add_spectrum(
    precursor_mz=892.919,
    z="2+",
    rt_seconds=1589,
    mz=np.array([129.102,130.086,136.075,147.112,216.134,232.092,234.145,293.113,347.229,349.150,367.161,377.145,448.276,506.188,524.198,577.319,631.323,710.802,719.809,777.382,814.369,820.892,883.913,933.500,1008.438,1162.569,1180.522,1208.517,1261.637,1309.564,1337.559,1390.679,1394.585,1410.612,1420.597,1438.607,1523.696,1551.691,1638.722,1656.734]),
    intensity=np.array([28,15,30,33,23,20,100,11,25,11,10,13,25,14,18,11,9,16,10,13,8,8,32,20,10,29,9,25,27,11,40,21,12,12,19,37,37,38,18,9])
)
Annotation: {"147.11": "y1 +K", "234.15": "y2 +S", "347.23": "y3 +L", "448.28": "y4 +T", "577.32": "y5 +Q[Deamidated]", "933.50": "y8 +RAE", "1162.57": "y10 +ND", "1261.64": "y11 +V", "631.32": "y11^2+", "1390.68": "y12 +E", "777.38": "y13^2+ +Y", "820.89": "y14^2+ +S", "232.09": "b3 +SGS", "524.20": "b5 +YE", "1008.44": "b9", "1208.52": "b11 +AE", "1337.56": "b12 +Q[Deamidated]", "1438.61": "b13 +T", "719.81": "b13^2+", "1551.69": "b14 +L", "1638.72": "b15 +S", "129.10": "y1-H2O", "130.09": "y1-NH3", "216.13": "y2-H2O", "377.15": "b4-H2O", "506.19": "b5-H2O", "1420.60": "b13-H2O", "710.80": "b13-H2O^2+", "1180.52": "a11", "1309.56": "a12", "1410.61": "a13", "1523.70": "a14", "883.91": "prec-H2O^2+", "293.11": "internal-YE", "136.08": "imm. Y"}
Top candidate: SGSYEVNDRAEQ[Deamidated]TLSK
How sure: 99%
Alternatives: -
Modifications: deamidation on Q12 | Molecular formula: C73H117N21O31 | Explained intensity: 94% | Order not fixed by the main ion series: S1-G2, N7-D8, A10-E11

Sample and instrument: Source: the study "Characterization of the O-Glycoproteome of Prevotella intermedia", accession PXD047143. The sample was obtained from Prevotella intermedia ATCC 25611 = DSM 20706. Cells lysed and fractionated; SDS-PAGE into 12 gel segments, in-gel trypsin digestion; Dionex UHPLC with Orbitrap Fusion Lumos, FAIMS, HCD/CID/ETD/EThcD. Experimental condition: strain: ATCC 25611. Enzymatic digestion was performed using trypsin. What were the spectra measured on? Orbitrap Fusion Lumos.